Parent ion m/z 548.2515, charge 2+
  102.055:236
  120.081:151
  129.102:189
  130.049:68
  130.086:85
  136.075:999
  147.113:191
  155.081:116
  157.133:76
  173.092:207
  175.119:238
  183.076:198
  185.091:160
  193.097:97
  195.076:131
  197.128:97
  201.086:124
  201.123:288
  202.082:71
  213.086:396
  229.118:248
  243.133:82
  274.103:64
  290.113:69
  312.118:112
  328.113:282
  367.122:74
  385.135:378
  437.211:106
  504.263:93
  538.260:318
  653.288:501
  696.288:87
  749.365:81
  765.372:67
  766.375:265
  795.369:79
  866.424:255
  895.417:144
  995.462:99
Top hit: EAELDTFDR
How sure: 99%
Elemental formula: C46H70N12O19
Theoretical neutral mass: 1094.4880 Da
Explained intensity: 35%
Backbone bonds with an ion: 6 of 8
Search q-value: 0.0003
Precursor neutral mass: 1094.488 Da
Peak labels: 175.119 = y1, 437.211 = y3, 538.260 = y4, 653.288 = y5, 766.375 = y6, 895.417 = y7, 201.086 = b2, 183.076 = b2-H2O, 312.118 = b3-H2O, 102.055 = a1, 173.092 = a2, 120.081 = immonium F

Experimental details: Sample from Marchantia polymorpha. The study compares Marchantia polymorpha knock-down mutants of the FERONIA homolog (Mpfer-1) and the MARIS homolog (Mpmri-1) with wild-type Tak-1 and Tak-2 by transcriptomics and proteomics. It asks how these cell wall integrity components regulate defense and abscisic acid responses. Recorded for this sample: run type: fraction series; material: thallus with rhizoids; pooled conditions: Tak-1, Tak-2, Mpfer-1, Mpmri-1; extract: strong cation exchange fractionation; fraction: SCX fraction 5. Protease for the digest: trypsin. The mass spectrometer used was Q Exactive Plus, with HCD as the fragmentation method.